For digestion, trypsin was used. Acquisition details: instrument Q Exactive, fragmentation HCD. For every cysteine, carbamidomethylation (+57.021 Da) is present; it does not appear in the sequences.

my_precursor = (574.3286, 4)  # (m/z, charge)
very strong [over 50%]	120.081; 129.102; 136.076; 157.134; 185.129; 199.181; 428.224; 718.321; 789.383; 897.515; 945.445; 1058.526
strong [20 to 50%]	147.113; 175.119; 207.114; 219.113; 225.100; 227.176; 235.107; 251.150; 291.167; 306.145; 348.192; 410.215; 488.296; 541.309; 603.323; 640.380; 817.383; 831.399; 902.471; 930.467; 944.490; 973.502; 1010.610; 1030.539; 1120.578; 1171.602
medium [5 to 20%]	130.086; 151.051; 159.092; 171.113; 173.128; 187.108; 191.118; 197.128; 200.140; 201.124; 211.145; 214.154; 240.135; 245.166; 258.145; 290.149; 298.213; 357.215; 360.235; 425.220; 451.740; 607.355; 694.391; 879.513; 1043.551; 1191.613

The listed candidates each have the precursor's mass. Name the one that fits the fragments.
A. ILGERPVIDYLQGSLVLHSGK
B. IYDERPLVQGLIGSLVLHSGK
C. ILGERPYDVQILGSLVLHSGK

C fits best.

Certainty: firm
Annotation: 129.102 = y1-H2O, 130.086 = y1-NH3, 136.076 = immonium Y, 147.113 = y1, 187.108 = y2-NH3, 199.181 = a2, 227.176 = b2, 240.135 = internal LGS-H2O, 258.145 = internal LGS, 291.167 = y3, 357.215 = internal GSLV, 410.215 = y4-H2O, 428.224 = y4, 541.309 = y5, 640.380 = y6, 879.513 = y9-H2O, 897.515 = y9, 944.490 = b8, 1010.610 = y10, 1043.551 = b9, 1171.602 = b10